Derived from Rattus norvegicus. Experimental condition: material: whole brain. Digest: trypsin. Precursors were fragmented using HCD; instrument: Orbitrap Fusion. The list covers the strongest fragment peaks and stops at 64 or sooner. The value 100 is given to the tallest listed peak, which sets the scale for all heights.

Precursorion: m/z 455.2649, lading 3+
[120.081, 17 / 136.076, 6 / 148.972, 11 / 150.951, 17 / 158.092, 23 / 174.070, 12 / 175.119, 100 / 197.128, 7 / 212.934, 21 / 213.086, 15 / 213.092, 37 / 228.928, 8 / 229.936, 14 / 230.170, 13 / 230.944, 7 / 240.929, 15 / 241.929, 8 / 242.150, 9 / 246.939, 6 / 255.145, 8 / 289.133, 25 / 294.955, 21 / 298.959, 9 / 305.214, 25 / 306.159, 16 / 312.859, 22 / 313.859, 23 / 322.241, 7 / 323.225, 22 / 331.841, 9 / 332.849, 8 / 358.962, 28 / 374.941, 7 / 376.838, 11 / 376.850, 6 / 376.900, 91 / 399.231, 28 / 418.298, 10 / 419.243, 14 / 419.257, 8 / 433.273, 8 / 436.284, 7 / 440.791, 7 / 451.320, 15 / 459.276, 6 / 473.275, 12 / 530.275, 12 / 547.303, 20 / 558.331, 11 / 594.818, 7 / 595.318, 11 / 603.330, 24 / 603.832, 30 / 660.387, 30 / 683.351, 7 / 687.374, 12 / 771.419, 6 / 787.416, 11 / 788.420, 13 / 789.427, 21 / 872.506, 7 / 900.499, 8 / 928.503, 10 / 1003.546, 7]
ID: (+304.21)-NRELQIMR
Reliability: 99%
Modifications: a TMTpro tag on the N-terminus; Molecular formula: C51[13C]7H103N17[15N]2O16S; Theoretical neutral mass: 1362.7726 Da; Mass error: +0.2 ppm; Share of listed intensity explained: 32%; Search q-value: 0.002; Observed mass: 1362.773 Da; Residues the ladder does not order: none
Fragment assignments: 158.092 -> y(1)-NH3, 175.119 -> y(1), 289.133 -> y(2)-NH3, 305.214 -> whole tag, 306.159 -> y(2), 419.243 -> y(3), 419.257 -> b(1), 473.275 -> b(5)²⁺, 530.275 -> y(4)-NH3, 547.303 -> y(4), 558.331 -> b(2)-NH3, 660.387 -> y(5), 687.374 -> b(3)-NH3, 771.419 -> y(6)-H2O, 789.427 -> y(6)